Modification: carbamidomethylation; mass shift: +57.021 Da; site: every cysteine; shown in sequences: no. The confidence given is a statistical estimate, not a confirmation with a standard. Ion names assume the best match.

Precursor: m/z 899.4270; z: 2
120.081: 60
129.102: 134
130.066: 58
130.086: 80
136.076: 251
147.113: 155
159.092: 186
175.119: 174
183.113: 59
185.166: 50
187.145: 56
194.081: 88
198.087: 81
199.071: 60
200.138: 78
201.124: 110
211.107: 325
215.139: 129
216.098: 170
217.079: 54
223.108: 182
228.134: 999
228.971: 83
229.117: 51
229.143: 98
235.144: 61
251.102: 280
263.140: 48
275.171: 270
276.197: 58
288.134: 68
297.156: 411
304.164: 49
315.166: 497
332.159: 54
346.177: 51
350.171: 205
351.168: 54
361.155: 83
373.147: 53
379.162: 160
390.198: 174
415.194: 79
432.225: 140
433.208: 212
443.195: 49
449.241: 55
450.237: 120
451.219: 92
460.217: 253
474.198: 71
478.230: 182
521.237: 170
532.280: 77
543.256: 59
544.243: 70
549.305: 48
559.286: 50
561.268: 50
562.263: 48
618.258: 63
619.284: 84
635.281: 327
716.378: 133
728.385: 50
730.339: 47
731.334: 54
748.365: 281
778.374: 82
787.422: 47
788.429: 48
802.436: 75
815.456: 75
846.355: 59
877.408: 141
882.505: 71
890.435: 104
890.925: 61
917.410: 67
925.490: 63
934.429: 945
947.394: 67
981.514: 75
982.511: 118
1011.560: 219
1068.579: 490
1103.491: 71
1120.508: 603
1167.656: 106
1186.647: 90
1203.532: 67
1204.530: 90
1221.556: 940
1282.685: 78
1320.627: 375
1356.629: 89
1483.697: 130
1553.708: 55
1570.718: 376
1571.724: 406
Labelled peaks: b2 = 228.134 | y9 = 934.429 | y11 = 1221.556 | y10 = 1120.508 | b3 = 315.166 | b3-18 = 297.156 | y14 13C = 1571.724 | y14 = 1570.718 | y12 = 1320.627 | y6 = 635.281 | b2-17 = 211.107 | y7 = 748.365 | SY internal = 251.102 | y3 = 275.171 | b4-18 = 460.217 | imm(Y) = 136.076 | SYV internal = 350.171 | imm(W) = 159.092 | SY-28 internal = 223.108 | b4 = 478.230 | y4 = 390.198 | QS internal = 216.098 | y5 = 521.237 | QSY internal = 379.162 | y1 = 147.113 | y8 = 877.408 | y1-18 = 129.102 | y13 = 1483.697 | a4 = 450.237 | y2-17 = 201.124 | SYVT internal = 451.219 | y11-17 = 1204.530 | QS-18 internal = 198.087 | y1-17 = 130.086 | a2 = 200.138 | TWGE internal = 474.198 | y10-17 = 1103.491 | TW internal = 288.134 | y9-17 = 917.410 | y6-17 = 618.258 | YV-28 internal = 235.144 | y7-17 = 731.334 | SYV-18 internal = 332.159 | b5-18 = 559.286 | YV internal = 263.140
Possible identities:
#1 VQSYVTWGELNMDGAK, very high
Mods: none | Monoisotopic mass: 1796.8403 Da | Share of listed intensity explained: 70% | Backbone bonds with an ion: 13 of 15 | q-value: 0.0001 | Order not fixed by the main ion series: V1-Q2, G14-A15

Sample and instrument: The proteins had been digested by trypsin. Measured on Orbitrap Exploris 480 (HCD).